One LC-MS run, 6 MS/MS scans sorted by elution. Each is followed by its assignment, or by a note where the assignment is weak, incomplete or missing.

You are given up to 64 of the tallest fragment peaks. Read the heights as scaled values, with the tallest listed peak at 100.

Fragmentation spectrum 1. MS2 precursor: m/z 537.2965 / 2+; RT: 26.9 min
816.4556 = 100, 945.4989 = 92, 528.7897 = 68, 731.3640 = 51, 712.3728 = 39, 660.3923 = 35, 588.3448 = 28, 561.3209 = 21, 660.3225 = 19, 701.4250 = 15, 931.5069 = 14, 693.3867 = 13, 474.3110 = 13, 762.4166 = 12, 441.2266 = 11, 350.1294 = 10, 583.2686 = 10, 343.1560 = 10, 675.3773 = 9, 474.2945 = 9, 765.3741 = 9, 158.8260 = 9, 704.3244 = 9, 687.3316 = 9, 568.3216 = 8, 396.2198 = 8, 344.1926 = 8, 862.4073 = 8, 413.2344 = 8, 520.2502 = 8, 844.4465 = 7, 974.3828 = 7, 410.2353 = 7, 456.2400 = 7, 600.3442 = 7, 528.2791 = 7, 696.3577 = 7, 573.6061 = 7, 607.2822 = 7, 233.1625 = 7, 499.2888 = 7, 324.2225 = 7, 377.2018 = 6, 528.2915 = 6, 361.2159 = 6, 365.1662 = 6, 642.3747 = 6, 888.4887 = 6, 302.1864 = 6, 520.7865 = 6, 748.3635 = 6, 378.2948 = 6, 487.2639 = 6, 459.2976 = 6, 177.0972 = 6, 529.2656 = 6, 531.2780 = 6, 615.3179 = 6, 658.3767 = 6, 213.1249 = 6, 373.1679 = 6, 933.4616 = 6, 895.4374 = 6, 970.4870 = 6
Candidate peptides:
  KEDINLSVR | confident, 99%
Fragment ions:
816.4556 = 100 <y(7)>, 945.4989 = 92 <y(8)>, 528.7897 = 68 <precursor-NH3++>, 731.3640 = 51 <?>, 712.3728 = 39 <?>, 660.3923 = 35 <?>, 588.3448 = 28 <y(5)>, 561.3209 = 21 <?>, 660.3225 = 19 <?>, 701.4250 = 15 <y(6)>, 931.5069 = 14 <?>, 693.3867 = 13 <?>, 474.3110 = 13 <y(4)>, 762.4166 = 12 <?>, 441.2266 = 11 <?>, 350.1294 = 10 <?>, 583.2686 = 10 <b(5)-NH3>, 343.1560 = 10 <?>, 675.3773 = 9 <?>, 474.2945 = 9 <?>, 765.3741 = 9 <?>, 158.8260 = 9 <?>, 704.3244 = 9 <?>, 687.3316 = 9 <?>, 568.3216 = 8 <?>, 396.2198 = 8 <?>, 344.1926 = 8 <y(3)-NH3>, 862.4073 = 8 <?>, 413.2344 = 8 <?>, 520.2502 = 8 <?>, 844.4465 = 7 <?>, 974.3828 = 7 <?>, 410.2353 = 7 <?>, 456.2400 = 7 <?>, 600.3442 = 7 <?>, 528.2791 = 7 <?>, 696.3577 = 7 <b(6)-NH3>, 573.6061 = 7 <?>, 607.2822 = 7 <?>, 233.1625 = 7 <?>, 499.2888 = 7 <?>, 324.2225 = 7 <?>, 377.2018 = 6 <?>, 528.2915 = 6 <precursor-H2O++>, 361.2159 = 6 <y(3)>, 365.1662 = 6 <?>, 642.3747 = 6 <?>, 888.4887 = 6 <?>, 302.1864 = 6 <?>, 520.7865 = 6 <?>, 748.3635 = 6 <?>, 378.2948 = 6 <?>, 487.2639 = 6 <?>, 459.2976 = 6 <?>, 177.0972 = 6 <?>, 529.2656 = 6 <?>, 531.2780 = 6 <?>, 615.3179 = 6 <?>, 658.3767 = 6 <?>, 213.1249 = 6 <?>, 373.1679 = 6 <b(3)>, 933.4616 = 6 <?>, 895.4374 = 6 <?>, 970.4870 = 6 <?>

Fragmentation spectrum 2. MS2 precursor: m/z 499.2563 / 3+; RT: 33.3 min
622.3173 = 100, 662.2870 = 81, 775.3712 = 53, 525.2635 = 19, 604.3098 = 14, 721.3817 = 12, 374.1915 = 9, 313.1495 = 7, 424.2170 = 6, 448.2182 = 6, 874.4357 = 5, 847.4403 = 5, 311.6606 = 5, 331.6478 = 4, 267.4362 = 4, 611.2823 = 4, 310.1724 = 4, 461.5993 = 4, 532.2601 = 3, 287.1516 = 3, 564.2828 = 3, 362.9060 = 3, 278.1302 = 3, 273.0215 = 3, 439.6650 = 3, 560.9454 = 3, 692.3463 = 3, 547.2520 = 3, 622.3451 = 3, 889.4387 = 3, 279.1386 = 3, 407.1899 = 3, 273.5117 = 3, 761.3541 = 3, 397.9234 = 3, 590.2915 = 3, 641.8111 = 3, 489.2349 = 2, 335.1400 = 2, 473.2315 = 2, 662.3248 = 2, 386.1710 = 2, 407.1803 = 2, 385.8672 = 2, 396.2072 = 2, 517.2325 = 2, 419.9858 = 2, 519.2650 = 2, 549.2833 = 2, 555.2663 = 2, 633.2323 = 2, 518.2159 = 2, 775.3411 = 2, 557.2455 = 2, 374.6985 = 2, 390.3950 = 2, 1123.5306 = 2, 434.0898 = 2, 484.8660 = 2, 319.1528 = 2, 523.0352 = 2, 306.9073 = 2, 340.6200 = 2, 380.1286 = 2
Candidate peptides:
  FRNEDIVPTNYK | confident, 99%
Fragment ions:
622.3173 = 100 <y(5)>, 662.2870 = 81 <b(5)>, 775.3712 = 53 <b(6)>, 525.2635 = 19 <y(4)>, 604.3098 = 14 <y(5)-H2O>, 721.3817 = 12 <y(6)>, 374.1915 = 9 <?>, 313.1495 = 7 <int. PTN>, 424.2170 = 6 <y(3)>, 448.2182 = 6 <?>, 874.4357 = 5 <b(7)>, 847.4403 = 5 <?>, 311.6606 = 5 <y(5)++>, 331.6478 = 4 <b(5)++>, 267.4362 = 4 <?>, 611.2823 = 4 <?>, 310.1724 = 4 <y(2)>, 461.5993 = 4 <?>, 532.2601 = 3 <?>, 287.1516 = 3 <b(2)-NH3>, 564.2828 = 3 <?>, 362.9060 = 3 <?>, 278.1302 = 3 <?>, 273.0215 = 3 <?>, 439.6650 = 3 <?>, 560.9454 = 3 <?>, 692.3463 = 3 <?>, 547.2520 = 3 <b(4)>, 622.3451 = 3 <?>, 889.4387 = 3 <?>, 279.1386 = 3 <?>, 407.1899 = 3 <y(3)-NH3>, 273.5117 = 3 <?>, 761.3541 = 3 <?>, 397.9234 = 3 <?>, 590.2915 = 3 <?>, 641.8111 = 3 <?>, 489.2349 = 2 <?>, 335.1400 = 2 <?>, 473.2315 = 2 <?>, 662.3248 = 2 <?>, 386.1710 = 2 <?>, 407.1803 = 2 <?>, 385.8672 = 2 <?>, 396.2072 = 2 <?>, 517.2325 = 2 <?>, 419.9858 = 2 <?>, 519.2650 = 2 <a(4)>, 549.2833 = 2 <?>, 555.2663 = 2 <?>, 633.2323 = 2 <?>, 518.2159 = 2 <?>, 775.3411 = 2 <?>, 557.2455 = 2 <?>, 374.6985 = 2 <?>, 390.3950 = 2 <?>, 1123.5306 = 2 <?>, 434.0898 = 2 <?>, 484.8660 = 2 <?>, 319.1528 = 2 <?>, 523.0352 = 2 <?>, 306.9073 = 2 <?>, 340.6200 = 2 <?>, 380.1286 = 2 <?>

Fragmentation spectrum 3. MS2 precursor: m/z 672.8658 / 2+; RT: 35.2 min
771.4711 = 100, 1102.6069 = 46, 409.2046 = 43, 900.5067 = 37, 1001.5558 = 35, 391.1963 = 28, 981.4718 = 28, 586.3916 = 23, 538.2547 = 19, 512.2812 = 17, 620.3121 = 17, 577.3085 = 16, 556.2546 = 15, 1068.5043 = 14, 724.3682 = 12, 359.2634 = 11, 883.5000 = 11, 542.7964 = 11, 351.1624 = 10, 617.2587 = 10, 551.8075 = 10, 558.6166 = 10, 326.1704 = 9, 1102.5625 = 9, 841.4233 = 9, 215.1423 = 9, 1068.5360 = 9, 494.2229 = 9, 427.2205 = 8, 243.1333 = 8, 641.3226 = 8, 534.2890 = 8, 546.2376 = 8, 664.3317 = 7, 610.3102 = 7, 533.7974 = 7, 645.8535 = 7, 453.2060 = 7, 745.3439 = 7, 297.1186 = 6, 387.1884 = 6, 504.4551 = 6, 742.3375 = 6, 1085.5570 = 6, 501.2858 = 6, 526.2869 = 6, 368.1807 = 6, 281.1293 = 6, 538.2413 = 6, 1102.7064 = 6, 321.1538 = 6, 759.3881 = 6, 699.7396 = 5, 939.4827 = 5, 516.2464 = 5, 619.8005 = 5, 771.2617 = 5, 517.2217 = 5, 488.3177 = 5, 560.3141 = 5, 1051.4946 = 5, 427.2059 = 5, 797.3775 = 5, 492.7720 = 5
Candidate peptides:
  EITTEGQVQVLK | confident, 99%
Fragment ions:
771.4711 = 100 <y(7)>, 1102.6069 = 46 <y(10)>, 409.2046 = 43 <?>, 900.5067 = 37 <y(8)>, 1001.5558 = 35 <y(9)>, 391.1963 = 28 <?>, 981.4718 = 28 <?>, 586.3916 = 23 <y(5)>, 538.2547 = 19 <?>, 512.2812 = 17 <?>, 620.3121 = 17 <?>, 577.3085 = 16 <?>, 556.2546 = 15 <b(5)-H2O>, 1068.5043 = 14 <?>, 724.3682 = 12 <?>, 359.2634 = 11 <y(3)>, 883.5000 = 11 <?>, 542.7964 = 11 <y(10)-H2O++>, 351.1624 = 10 <?>, 617.2587 = 10 <?>, 551.8075 = 10 <y(10)++>, 558.6166 = 10 <?>, 326.1704 = 9 <b(3)-H2O>, 1102.5625 = 9 <?>, 841.4233 = 9 <?>, 215.1423 = 9 <a(2)>, 1068.5360 = 9 <?>, 494.2229 = 9 <?>, 427.2205 = 8 <b(4)-H2O>, 243.1333 = 8 <b(2)>, 641.3226 = 8 <?>, 534.2890 = 8 <?>, 546.2376 = 8 <?>, 664.3317 = 7 <?>, 610.3102 = 7 <?>, 533.7974 = 7 <?>, 645.8535 = 7 <?>, 453.2060 = 7 <?>, 745.3439 = 7 <?>, 297.1186 = 6 <?>, 387.1884 = 6 <?>, 504.4551 = 6 <?>, 742.3375 = 6 <?>, 1085.5570 = 6 <b(10)>, 501.2858 = 6 <y(9)++>, 526.2869 = 6 <?>, 368.1807 = 6 <?>, 281.1293 = 6 <?>, 538.2413 = 6 <?>, 1102.7064 = 6 <?>, 321.1538 = 6 <?>, 759.3881 = 6 <?>, 699.7396 = 5 <?>, 939.4827 = 5 <?>, 516.2464 = 5 <?>, 619.8005 = 5 <?>, 771.2617 = 5 <?>, 517.2217 = 5 <?>, 488.3177 = 5 <?>, 560.3141 = 5 <?>, 1051.4946 = 5 <?>, 427.2059 = 5 <?>, 797.3775 = 5 <?>, 492.7720 = 5 <y(9)-NH3++>

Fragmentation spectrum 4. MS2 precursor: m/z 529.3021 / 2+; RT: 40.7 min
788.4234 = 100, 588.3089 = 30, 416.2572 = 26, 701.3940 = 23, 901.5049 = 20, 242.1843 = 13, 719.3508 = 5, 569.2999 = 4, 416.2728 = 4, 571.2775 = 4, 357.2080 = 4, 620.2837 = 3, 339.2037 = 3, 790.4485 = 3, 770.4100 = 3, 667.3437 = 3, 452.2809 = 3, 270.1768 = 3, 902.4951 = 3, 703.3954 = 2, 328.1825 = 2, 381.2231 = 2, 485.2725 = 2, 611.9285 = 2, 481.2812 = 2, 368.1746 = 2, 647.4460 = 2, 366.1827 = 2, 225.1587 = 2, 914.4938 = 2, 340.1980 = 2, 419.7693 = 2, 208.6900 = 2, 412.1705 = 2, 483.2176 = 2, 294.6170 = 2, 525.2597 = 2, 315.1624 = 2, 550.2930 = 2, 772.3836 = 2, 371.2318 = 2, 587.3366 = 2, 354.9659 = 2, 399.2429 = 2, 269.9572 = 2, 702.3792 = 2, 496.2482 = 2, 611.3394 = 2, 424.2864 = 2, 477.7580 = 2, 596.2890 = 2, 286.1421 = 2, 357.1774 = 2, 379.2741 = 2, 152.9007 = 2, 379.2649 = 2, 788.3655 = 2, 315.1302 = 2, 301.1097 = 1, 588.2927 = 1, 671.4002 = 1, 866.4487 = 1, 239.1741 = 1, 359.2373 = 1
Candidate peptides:
  GVLTDQRIR | tentative, 60%
Fragment ions:
788.4234 = 100 <y(6)>, 588.3089 = 30 <?>, 416.2572 = 26 <?>, 701.3940 = 23 <?>, 901.5049 = 20 <y(7)>, 242.1843 = 13 <a(3)>, 719.3508 = 5 <?>, 569.2999 = 4 <?>, 416.2728 = 4 <?>, 571.2775 = 4 <?>, 357.2080 = 4 <?>, 620.2837 = 3 <?>, 339.2037 = 3 <?>, 790.4485 = 3 <?>, 770.4100 = 3 <b(7)>, 667.3437 = 3 <?>, 452.2809 = 3 <?>, 270.1768 = 3 <b(3)>, 902.4951 = 3 <?>, 703.3954 = 2 <?>, 328.1825 = 2 <?>, 381.2231 = 2 <?>, 485.2725 = 2 <?>, 611.9285 = 2 <?>, 481.2812 = 2 <?>, 368.1746 = 2 <?>, 647.4460 = 2 <?>, 366.1827 = 2 <?>, 225.1587 = 2 <?>, 914.4938 = 2 <?>, 340.1980 = 2 <?>, 419.7693 = 2 <?>, 208.6900 = 2 <?>, 412.1705 = 2 <?>, 483.2176 = 2 <?>, 294.6170 = 2 <?>, 525.2597 = 2 <?>, 315.1624 = 2 <?>, 550.2930 = 2 <?>, 772.3836 = 2 <?>, 371.2318 = 2 <?>, 587.3366 = 2 <?>, 354.9659 = 2 <?>, 399.2429 = 2 <?>, 269.9572 = 2 <?>, 702.3792 = 2 <?>, 496.2482 = 2 <?>, 611.3394 = 2 <?>, 424.2864 = 2 <?>, 477.7580 = 2 <?>, 596.2890 = 2 <b(6)-H2O>, 286.1421 = 2 <?>, 357.1774 = 2 <?>, 379.2741 = 2 <?>, 152.9007 = 2 <?>, 379.2649 = 2 <?>, 788.3655 = 2 <?>, 315.1302 = 2 <?>, 301.1097 = 1 <?>, 588.2927 = 1 <?>, 671.4002 = 1 <?>, 866.4487 = 1 <b(8)-NH3>, 239.1741 = 1 <?>, 359.2373 = 1 <?>

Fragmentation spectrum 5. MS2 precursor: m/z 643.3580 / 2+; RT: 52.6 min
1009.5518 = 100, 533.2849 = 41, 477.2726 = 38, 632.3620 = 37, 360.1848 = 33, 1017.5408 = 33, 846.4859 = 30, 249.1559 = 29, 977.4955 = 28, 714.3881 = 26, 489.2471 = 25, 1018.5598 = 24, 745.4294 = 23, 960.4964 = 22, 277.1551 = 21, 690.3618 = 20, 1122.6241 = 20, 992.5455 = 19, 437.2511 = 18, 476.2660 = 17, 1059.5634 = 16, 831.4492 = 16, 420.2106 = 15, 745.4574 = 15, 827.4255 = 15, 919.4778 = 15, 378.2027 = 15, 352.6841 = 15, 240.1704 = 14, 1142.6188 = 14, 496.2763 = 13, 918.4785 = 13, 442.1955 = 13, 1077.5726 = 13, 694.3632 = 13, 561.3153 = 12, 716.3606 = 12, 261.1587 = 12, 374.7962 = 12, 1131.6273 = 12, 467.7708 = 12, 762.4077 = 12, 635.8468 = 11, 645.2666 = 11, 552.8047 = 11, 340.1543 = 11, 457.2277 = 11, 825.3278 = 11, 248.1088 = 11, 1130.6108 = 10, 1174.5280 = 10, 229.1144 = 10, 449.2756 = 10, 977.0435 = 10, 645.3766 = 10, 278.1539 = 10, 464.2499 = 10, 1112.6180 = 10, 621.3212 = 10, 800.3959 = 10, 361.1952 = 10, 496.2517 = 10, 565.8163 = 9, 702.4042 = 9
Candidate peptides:
  IYTYLLEKSR | fairly confident, 90%
Fragment ions:
1009.5518 = 100 <?>, 533.2849 = 41 <?>, 477.2726 = 38 <?>, 632.3620 = 37 <?>, 360.1848 = 33 <?>, 1017.5408 = 33 <?>, 846.4859 = 30 <?>, 249.1559 = 29 <?>, 977.4955 = 28 <?>, 714.3881 = 26 <?>, 489.2471 = 25 <?>, 1018.5598 = 24 <?>, 745.4294 = 23 <?>, 960.4964 = 22 <?>, 277.1551 = 21 <b(2)>, 690.3618 = 20 <?>, 1122.6241 = 20 <?>, 992.5455 = 19 <y(8)-NH3>, 437.2511 = 18 <?>, 476.2660 = 17 <?>, 1059.5634 = 16 <?>, 831.4492 = 16 <?>, 420.2106 = 15 <?>, 745.4574 = 15 <y(6)>, 827.4255 = 15 <?>, 919.4778 = 15 <?>, 378.2027 = 15 <b(3)>, 352.6841 = 15 <?>, 240.1704 = 14 <?>, 1142.6188 = 14 <?>, 496.2763 = 13 <?>, 918.4785 = 13 <?>, 442.1955 = 13 <?>, 1077.5726 = 13 <?>, 694.3632 = 13 <?>, 561.3153 = 12 <?>, 716.3606 = 12 <?>, 261.1587 = 12 <?>, 374.7962 = 12 <?>, 1131.6273 = 12 <?>, 467.7708 = 12 <?>, 762.4077 = 12 <?>, 635.8468 = 11 <?>, 645.2666 = 11 <?>, 552.8047 = 11 <?>, 340.1543 = 11 <?>, 457.2277 = 11 <?>, 825.3278 = 11 <?>, 248.1088 = 11 <?>, 1130.6108 = 10 <?>, 1174.5280 = 10 <?>, 229.1144 = 10 <?>, 449.2756 = 10 <?>, 977.0435 = 10 <?>, 645.3766 = 10 <?>, 278.1539 = 10 <?>, 464.2499 = 10 <?>, 1112.6180 = 10 <?>, 621.3212 = 10 <?>, 800.3959 = 10 <?>, 361.1952 = 10 <?>, 496.2517 = 10 <?>, 565.8163 = 9 <?>, 702.4042 = 9 <?>

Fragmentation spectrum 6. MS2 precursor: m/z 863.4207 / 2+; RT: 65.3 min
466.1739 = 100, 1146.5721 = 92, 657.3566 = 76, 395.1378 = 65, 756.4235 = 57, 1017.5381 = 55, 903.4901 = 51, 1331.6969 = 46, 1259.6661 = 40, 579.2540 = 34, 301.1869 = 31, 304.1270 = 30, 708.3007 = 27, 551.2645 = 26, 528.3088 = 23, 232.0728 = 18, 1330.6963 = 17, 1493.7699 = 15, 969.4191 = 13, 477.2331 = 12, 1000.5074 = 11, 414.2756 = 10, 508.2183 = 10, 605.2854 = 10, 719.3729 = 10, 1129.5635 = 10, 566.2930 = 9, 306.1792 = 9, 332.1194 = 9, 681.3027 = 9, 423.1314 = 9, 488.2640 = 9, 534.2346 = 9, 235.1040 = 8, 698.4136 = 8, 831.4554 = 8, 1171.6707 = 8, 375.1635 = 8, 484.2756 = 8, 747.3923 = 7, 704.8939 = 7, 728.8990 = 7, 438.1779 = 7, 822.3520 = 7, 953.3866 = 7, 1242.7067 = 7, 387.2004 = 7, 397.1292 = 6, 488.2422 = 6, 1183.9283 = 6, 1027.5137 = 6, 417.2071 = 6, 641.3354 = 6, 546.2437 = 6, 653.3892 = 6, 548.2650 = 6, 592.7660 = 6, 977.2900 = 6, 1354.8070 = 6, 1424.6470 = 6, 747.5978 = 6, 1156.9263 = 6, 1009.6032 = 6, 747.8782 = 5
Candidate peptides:
  FSC(+57.02)LPVSRVEC(+57.02)MLK | tentative, 50%
Fragment ions:
466.1739 = 100 <?>, 1146.5721 = 92 <?>, 657.3566 = 76 <y(11)-H2O++>, 395.1378 = 65 <b(3)>, 756.4235 = 57 <?>, 1017.5381 = 55 <?>, 903.4901 = 51 <?>, 1331.6969 = 46 <y(11)>, 1259.6661 = 40 <?>, 579.2540 = 34 <?>, 301.1869 = 31 <?>, 304.1270 = 30 <?>, 708.3007 = 27 <?>, 551.2645 = 26 <y(4)>, 528.3088 = 23 <?>, 232.0728 = 18 <?>, 1330.6963 = 17 <?>, 1493.7699 = 15 <?>, 969.4191 = 13 <?>, 477.2331 = 12 <?>, 1000.5074 = 11 <?>, 414.2756 = 10 <?>, 508.2183 = 10 <b(4)>, 605.2854 = 10 <b(5)>, 719.3729 = 10 <?>, 1129.5635 = 10 <?>, 566.2930 = 9 <?>, 306.1792 = 9 <?>, 332.1194 = 9 <?>, 681.3027 = 9 <?>, 423.1314 = 9 <?>, 488.2640 = 9 <?>, 534.2346 = 9 <y(4)-NH3>, 235.1040 = 8 <b(2)>, 698.4136 = 8 <?>, 831.4554 = 8 <?>, 1171.6707 = 8 <?>, 375.1635 = 8 <?>, 484.2756 = 8 <?>, 747.3923 = 7 <?>, 704.8939 = 7 <?>, 728.8990 = 7 <?>, 438.1779 = 7 <?>, 822.3520 = 7 <?>, 953.3866 = 7 <?>, 1242.7067 = 7 <?>, 387.2004 = 7 <?>, 397.1292 = 6 <?>, 488.2422 = 6 <?>, 1183.9283 = 6 <?>, 1027.5137 = 6 <?>, 417.2071 = 6 <?>, 641.3354 = 6 <?>, 546.2437 = 6 <?>, 653.3892 = 6 <?>, 548.2650 = 6 <?>, 592.7660 = 6 <?>, 977.2900 = 6 <?>, 1354.8070 = 6 <?>, 1424.6470 = 6 <?>, 747.5978 = 6 <?>, 1156.9263 = 6 <?>, 1009.6032 = 6 <?>, 747.8782 = 5 <?>

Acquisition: Material from Homo sapiens was analysed. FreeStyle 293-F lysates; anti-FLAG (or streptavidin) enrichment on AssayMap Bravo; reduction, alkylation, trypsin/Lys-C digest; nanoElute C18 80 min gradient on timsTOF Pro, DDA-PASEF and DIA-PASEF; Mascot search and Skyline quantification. Experimental condition: strain: FreeStyle 293-F; material: cells; treatment: glucagon (1-29); dose: 1 µM; time: 10 min. The sample was digested using trypsin.